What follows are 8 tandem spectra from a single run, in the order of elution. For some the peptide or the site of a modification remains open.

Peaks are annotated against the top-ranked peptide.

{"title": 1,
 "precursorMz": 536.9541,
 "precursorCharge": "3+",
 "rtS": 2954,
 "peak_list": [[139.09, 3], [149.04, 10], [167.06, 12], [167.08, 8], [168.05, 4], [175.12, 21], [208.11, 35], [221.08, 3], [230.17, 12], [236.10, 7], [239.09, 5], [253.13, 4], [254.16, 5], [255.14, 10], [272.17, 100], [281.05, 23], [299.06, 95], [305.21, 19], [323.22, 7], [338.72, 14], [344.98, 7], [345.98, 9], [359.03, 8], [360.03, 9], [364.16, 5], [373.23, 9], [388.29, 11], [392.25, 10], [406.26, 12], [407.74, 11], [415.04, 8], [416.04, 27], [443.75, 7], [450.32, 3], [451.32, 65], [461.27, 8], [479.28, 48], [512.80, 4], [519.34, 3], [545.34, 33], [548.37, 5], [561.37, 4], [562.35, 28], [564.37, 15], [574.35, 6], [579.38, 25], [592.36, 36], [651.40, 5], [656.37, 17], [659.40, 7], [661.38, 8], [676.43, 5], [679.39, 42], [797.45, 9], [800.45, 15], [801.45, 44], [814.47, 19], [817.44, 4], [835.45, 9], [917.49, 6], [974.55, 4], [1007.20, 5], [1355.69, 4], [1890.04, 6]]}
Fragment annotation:
| m/z | ion |
|---|---|
| 451.32 | y1 +K(tmtpro) |
| 579.38 | y2 +Q |
| 676.43 | y3 +P |
| 338.72 | y3 2+ |
| 392.25 | b1 +(tmtpro)-S |
| 479.28 | b2 +S |
| 592.36 | b3 +I |
| 679.39 | b4 +S |
| 561.37 | y2-H2O |
| 562.35 | y2-NH3 |
| 659.40 | y3-NH3 |
| 373.23 | y4-H3PO4 2+ |
| 461.27 | b2-H2O |
| 574.35 | b3-H2O |
| 661.38 | b4-H2O |
| 835.45 | b6-H3PO4 |
| 564.37 | a3 |
| 651.40 | a4 |
| 305.21 | intact tag |
Match: (tmtpro)-SSISSS(ph)PQK(tmtpro)
P(correct): 95%
Also possible: none
Matched intensity: 35%; Backbone bonds with an ion: 7 of 8; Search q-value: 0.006; Residues the ladder does not order: S5-S6

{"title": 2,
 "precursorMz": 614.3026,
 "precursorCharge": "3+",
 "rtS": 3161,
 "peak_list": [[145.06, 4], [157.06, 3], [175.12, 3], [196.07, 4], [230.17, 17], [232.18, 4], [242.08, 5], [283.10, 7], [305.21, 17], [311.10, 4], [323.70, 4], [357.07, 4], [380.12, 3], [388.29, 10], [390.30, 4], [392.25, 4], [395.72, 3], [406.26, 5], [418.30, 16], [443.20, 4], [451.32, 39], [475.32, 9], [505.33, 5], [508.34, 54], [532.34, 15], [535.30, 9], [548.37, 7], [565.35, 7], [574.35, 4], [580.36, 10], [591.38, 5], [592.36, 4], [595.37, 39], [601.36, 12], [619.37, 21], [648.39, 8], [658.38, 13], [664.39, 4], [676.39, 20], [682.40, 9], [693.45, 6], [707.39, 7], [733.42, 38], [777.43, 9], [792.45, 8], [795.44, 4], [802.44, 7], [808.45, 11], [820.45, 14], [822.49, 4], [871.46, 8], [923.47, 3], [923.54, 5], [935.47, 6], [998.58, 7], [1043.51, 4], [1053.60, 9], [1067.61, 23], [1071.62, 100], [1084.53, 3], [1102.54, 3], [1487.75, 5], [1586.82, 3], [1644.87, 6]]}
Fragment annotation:
| m/z | ion |
|---|---|
| 451.32 | y1 +K(tmtpro) |
| 508.34 | y2 +G |
| 595.37 | y3 +S |
| 682.40 | y4 +S |
| 418.30 | b1 +(tmtpro)-L |
| 475.32 | b2 +G |
| 532.34 | b3 +G |
| 619.37 | b4 +S |
| 676.39 | b5 +G |
| 733.42 | b6 +G |
| 820.45 | b7 +S |
| 935.47 | b8 +N(deam) |
| 664.39 | y4-H2O |
| 808.45 | y6-H3PO4 |
| 923.47 | y7-H3PO4 |
| 601.36 | b4-H2O |
| 658.38 | b5-H2O |
| 802.44 | b7-H2O |
| 390.30 | a1 |
| 591.38 | a4 |
| 792.45 | a7 |
| 145.06 | internal-GS |
| 305.21 | intact tag |
Match: (tmtpro)-LGGSGGSN(deam)GS(ph)SSGK(tmtpro)
P(correct): 90%
Also possible: none
Matched intensity: 52%; Backbone bonds with an ion: 12 of 13; Taxon: Mus musculus; Residues the ladder does not order: G9-S10

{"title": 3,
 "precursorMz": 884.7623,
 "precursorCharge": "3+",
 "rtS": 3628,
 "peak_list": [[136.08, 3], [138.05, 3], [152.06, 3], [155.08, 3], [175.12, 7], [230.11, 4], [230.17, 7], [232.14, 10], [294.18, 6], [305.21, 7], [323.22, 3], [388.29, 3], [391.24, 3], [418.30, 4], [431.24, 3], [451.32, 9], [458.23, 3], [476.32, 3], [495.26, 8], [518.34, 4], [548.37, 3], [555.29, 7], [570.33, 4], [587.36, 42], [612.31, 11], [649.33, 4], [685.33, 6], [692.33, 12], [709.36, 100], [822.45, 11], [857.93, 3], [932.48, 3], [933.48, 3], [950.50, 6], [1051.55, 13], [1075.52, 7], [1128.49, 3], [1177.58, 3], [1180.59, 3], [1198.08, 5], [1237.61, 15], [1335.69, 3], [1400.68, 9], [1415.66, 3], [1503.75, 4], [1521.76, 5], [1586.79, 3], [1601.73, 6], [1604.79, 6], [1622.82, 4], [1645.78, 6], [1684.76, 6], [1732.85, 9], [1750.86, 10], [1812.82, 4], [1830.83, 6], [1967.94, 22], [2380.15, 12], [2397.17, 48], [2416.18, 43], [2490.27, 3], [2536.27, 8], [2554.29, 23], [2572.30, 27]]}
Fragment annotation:
| m/z | ion |
|---|---|
| 175.12 | y1 +R |
| 232.14 | y2 +G |
| 458.23 | y4 +PE |
| 555.29 | y5 +P |
| 612.31 | y6 +G |
| 709.36 | y7 +P |
| 822.45 | y8 +I |
| 950.50 | y9 +Q |
| 1051.55 | y10 +T |
| 1180.59 | y11 +E |
| 1237.61 | y12 +G |
| 1400.68 | y13 +Y |
| 518.34 | b2 +(tmtpro)-GR |
| 1415.66 | b10 |
| 1601.73 | b12 +GE |
| 1830.83 | b14 +TQ |
| 692.33 | y7-NH3 |
| 933.48 | y9-NH3 |
| 587.36 | b3-H2O |
| 294.18 | b3-H2O 2+ |
| 391.24 | b5-H2O 2+ |
| 1684.76 | b13-H2O |
| 1812.82 | b14-H2O |
| 155.08 | internal-PG |
| 230.11 | internal-TQ |
| 136.08 | Imm-Y |
| 305.21 | intact tag |
Match: (tmtpro)-GRSPPQSSC(triox)YGETQIPGPPEGR
P(correct): 80%
Also possible: none

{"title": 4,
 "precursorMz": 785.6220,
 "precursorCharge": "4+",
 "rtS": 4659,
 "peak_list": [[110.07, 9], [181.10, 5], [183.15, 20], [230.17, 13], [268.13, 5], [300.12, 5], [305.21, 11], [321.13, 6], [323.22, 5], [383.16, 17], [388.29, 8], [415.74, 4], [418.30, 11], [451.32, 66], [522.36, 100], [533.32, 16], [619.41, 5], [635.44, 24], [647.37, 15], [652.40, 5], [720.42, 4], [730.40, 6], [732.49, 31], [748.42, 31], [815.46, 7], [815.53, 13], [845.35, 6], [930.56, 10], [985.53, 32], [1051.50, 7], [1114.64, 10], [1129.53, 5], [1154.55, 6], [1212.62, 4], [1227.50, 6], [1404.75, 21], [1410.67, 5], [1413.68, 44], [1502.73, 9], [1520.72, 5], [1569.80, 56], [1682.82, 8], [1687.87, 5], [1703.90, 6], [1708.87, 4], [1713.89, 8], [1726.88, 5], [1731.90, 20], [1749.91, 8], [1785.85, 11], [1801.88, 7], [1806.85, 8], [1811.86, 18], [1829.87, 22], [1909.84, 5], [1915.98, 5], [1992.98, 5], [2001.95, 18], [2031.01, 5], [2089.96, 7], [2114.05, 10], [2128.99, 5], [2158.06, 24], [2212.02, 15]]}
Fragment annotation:
| m/z | ion |
|---|---|
| 451.32 | y1 +K(tmtpro) |
| 522.36 | y2 +A |
| 635.44 | y3 +I |
| 732.49 | y4 +P |
| 1212.62 | y8 |
| 418.30 | b1 +(tmtpro)-L |
| 533.32 | b2 +D |
| 647.37 | b3 +N |
| 748.42 | b4 +T |
| 815.53 | y5-H3PO4 |
| 930.56 | y6-H3PO4 |
| 1114.64 | y8-H3PO4 |
| 730.40 | b4-H2O |
| 985.53 | b7-H3PO4 |
| 1502.73 | b11-H3PO4 |
| 1829.87 | b14-H3PO4 |
| 1909.84 | b14-H2O |
| 2128.99 | b17-H3PO4 |
| 720.42 | a4 |
| 300.12 | internal-PSD |
| 305.21 | intact tag |
Match: (tmtpro)-LDNTPAS(ph)PPRS(ph)PTEPSDT(ph)PIAK(tmtpro)
P(correct): 90%
Also possible: none
Matched intensity: 48%; Backbone bonds with an ion: 9 of 21; Taxon: Mus musculus; Residues the ladder does not order: P5-E14, P15-T18

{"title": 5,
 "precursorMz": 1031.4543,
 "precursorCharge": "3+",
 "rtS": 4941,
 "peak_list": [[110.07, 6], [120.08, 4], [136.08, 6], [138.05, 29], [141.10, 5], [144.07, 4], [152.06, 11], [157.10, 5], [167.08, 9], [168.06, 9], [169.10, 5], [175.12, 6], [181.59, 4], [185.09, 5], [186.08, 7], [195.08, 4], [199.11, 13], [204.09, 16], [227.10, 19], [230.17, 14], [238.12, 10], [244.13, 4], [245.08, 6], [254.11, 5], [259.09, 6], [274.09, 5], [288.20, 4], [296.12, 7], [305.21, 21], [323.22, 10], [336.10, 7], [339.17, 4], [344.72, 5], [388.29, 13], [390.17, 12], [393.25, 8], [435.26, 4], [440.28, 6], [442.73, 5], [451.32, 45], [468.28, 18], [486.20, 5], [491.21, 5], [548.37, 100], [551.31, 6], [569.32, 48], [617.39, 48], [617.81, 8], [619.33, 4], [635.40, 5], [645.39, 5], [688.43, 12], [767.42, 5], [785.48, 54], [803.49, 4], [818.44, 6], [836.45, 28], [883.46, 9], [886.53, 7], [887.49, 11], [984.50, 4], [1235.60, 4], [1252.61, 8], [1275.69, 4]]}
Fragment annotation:
| m/z | ion |
|---|---|
| 451.32 | y1 +K(tmtpro) |
| 548.37 | y2 +P |
| 883.46 | y5 +PAS(ph) |
| 984.50 | y6 +T |
| 468.28 | b1 +(tmtpro)-Y |
| 569.32 | b2 +T |
| 767.42 | b4 +PT |
| 617.39 | y3-H3PO4 |
| 688.43 | y4-H3PO4 |
| 344.72 | y4-H3PO4 2+ |
| 785.48 | y5-H3PO4 |
| 393.25 | y5-H3PO4 2+ |
| 886.53 | y6-H3PO4 |
| 1275.69 | y9-H3PO4 |
| 551.31 | b2-H2O |
| 836.45 | b5-H3PO4 |
| 440.28 | a1 |
| 141.10 | internal-PA-CO |
| 157.10 | internal-PS-CO |
| 167.08 | internal-PS-H2O |
| 169.10 | internal-PA |
| 185.09 | internal-PS |
| 199.11 | internal-TP |
| 227.10 | internal-PE |
| 336.10 | internal-PAS(ph) |
| 390.17 | internal-PEY |
| 491.21 | internal-PEYT |
| 136.08 | Imm-Y |
| 305.21 | intact tag |
Match: (tmtpro)-YTPTS(ph)PSY(ph)SPSSPEYTPAS(ph)PK(tmtpro)
P(correct): 40%
Also possible: (tmtpro)-YTPTS(ph)PS(ph)YSPSSPEYTPAS(ph)PK(tmtpro) (30%); (tmtpro)-YTPTSPS(ph)YS(ph)PSSPEYTPAS(ph)PK(tmtpro) (10%); (tmtpro)-YTPTSPS(ph)YSPSS(ph)PEYTPAS(ph)PK(tmtpro) (5%)
Taxon: Mus musculus

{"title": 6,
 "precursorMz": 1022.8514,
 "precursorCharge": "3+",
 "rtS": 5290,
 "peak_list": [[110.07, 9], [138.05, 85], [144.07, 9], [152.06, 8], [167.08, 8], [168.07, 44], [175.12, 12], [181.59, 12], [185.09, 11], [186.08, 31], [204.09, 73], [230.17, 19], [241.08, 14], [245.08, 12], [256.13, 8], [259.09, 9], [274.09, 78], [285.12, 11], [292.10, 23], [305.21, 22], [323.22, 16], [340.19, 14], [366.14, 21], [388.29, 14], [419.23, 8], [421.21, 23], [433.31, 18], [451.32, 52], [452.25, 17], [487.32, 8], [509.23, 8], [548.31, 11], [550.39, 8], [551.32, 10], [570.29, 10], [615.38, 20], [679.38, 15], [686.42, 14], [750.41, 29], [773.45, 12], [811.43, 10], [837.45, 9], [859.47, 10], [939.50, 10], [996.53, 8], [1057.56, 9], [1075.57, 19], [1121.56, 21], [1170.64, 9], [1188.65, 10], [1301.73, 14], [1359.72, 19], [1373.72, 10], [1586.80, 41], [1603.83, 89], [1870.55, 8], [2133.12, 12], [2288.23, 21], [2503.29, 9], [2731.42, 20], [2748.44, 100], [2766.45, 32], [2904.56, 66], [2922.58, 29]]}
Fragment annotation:
| m/z | ion |
|---|---|
| 421.21 | y4 |
| 452.25 | b1 +(tmtpro)-M(ox) |
| 551.32 | b2 +V |
| 679.38 | b3 +Q |
| 750.41 | b4 +A |
| 837.45 | b5 +S |
| 939.50 | y9-H3PO4 |
| 548.31 | y10-H3PO4 2+ |
| 1603.83 | y15-H3PO4 |
| 487.32 | b2-CH4SO |
| 615.38 | b3-CH4SO |
| 686.42 | b4-CH4SO |
| 773.45 | b5-CH4SO |
| 1075.57 | b8-CH4SO |
| 1121.56 | b8-H2O |
| 1188.65 | b9-CH4SO |
| 1301.73 | b10-CH4SO |
| 305.21 | intact tag |
Match: (tmtpro)-M(ox)VQASSQSLLPPAQDRPRS(ph)PVPSAF
P(correct): 90%
Also possible: none
Matched intensity: 25%; Backbone bonds with an ion: 6 of 24; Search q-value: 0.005; Taxon: Mus musculus; Residues the ladder does not order: S6-V21, P22-F25

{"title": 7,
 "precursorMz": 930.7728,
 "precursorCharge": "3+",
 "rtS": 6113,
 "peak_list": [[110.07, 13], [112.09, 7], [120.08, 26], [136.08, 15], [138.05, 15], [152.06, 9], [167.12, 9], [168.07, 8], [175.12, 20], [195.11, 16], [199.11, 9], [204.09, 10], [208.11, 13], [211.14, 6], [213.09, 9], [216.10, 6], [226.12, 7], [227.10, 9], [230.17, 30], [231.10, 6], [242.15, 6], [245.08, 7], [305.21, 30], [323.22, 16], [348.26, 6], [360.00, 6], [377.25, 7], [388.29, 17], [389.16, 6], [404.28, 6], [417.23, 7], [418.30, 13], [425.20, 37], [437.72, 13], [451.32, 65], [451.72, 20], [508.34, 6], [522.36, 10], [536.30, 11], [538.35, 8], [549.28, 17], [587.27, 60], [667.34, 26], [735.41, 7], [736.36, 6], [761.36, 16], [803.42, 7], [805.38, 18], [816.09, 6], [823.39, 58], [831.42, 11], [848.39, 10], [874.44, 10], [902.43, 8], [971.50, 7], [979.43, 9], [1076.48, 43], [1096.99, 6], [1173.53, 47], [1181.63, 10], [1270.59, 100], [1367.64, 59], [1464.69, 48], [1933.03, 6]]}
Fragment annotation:
| m/z | ion |
|---|---|
| 175.12 | y1 +R |
| 761.36 | y6 |
| 848.39 | y7 +S |
| 979.43 | y8 +M |
| 1076.48 | y9 +P |
| 1173.53 | y10 +P |
| 587.27 | y10 2+ |
| 1270.59 | y11 +P |
| 1367.64 | y12 +P |
| 1464.69 | y13 +P |
| 536.30 | b3 +(tmtpro)-GSS |
| 667.34 | b4 +M |
| 736.36 | b5-H2O |
| 823.39 | b6-H3PO4 |
| 167.12 | internal-PP-CO |
| 195.11 | internal-PP |
| 211.14 | internal-PL |
| 112.09 | Imm-R-NH3 |
| 305.21 | intact tag |
Match: (tmtpro)-GSSMSS(ph)PPPLPPPPPMSPSWSER selected as M+1
P(correct): 60%
Also possible: (tmtpro)-GSSMS(ph)SPPPLPPPPPMSPSWSER selected as M+1 (40%)

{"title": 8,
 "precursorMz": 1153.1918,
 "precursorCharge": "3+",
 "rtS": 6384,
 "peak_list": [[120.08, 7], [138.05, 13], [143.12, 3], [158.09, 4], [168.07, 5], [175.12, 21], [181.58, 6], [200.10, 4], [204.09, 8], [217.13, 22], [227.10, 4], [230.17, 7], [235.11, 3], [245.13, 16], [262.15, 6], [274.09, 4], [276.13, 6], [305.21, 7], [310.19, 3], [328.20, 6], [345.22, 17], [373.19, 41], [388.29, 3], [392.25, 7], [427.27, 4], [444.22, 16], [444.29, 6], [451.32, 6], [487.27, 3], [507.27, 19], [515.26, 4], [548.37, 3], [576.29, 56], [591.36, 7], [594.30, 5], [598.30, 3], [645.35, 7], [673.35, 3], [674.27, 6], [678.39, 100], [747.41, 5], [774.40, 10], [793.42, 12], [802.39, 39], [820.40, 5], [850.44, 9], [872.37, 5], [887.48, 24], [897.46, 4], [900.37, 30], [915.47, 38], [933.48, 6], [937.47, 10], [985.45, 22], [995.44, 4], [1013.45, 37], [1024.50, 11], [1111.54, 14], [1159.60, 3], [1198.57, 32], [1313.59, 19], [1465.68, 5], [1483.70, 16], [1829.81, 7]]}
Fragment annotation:
| m/z | ion |
|---|---|
| 175.12 | y1 +R |
| 345.22 | y3 +GL |
| 444.29 | y4 +V |
| 591.36 | y5 +F |
| 678.39 | y6 +S |
| 793.42 | y7 +N(deam) |
| 850.44 | y8 +G |
| 937.47 | y9 +S |
| 1024.50 | y10 +S |
| 1111.54 | y11 +S |
| 1198.57 | y12 +S |
| 1313.59 | y13 +D |
| 1483.70 | y15 +GL |
| 1829.81 | y19 |
| 392.25 | b1 +(tmtpro)-S |
| 507.27 | b2 +D |
| 594.30 | b3 +S |
| 820.40 | b5 +PE |
| 933.48 | b6 +I |
| 158.09 | y1-NH3 |
| 328.20 | y3-NH3 |
| 427.27 | y4-NH3 |
| 1465.68 | y15-H2O |
| 576.29 | b3-H2O |
| 673.35 | b4-H2O |
| 802.39 | b5-H2O |
| 915.47 | b6-H2O |
| 1159.60 | b8-H2O |
| 200.10 | internal-QA |
| 217.13 | internal-PF-CO |
| 227.10 | internal-PE |
| 235.11 | internal-SF |
| 245.13 | internal-PF |
| 276.13 | internal-FQ |
| 373.19 | internal-PFQ |
| 444.22 | internal-PFQA |
| 515.26 | internal-PFQAA |
| 120.08 | Imm-F |
| 305.21 | intact tag |
Match: (tmtpro)-SDSPEIPFQAAT(ph)GSSDGLDSSSSGN(deam)SFVGLR
P(correct): 90%
Also possible: none
Matched intensity: 73%; Backbone bonds with an ion: 19 of 30; Residues the ladder does not order: P4-E5, P7-T12, G13-D16, G17-L18, G29-L30

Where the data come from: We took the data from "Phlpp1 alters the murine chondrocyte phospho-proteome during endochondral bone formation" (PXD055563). Taxonomy: Mus musculus. Conditions of this sample: material: chondrocytes; extract: phosphopeptide enriched (Fe-NTA); fraction: 11. Digestion: trypsin. Instrument of acquisition: Orbitrap Fusion Lumos.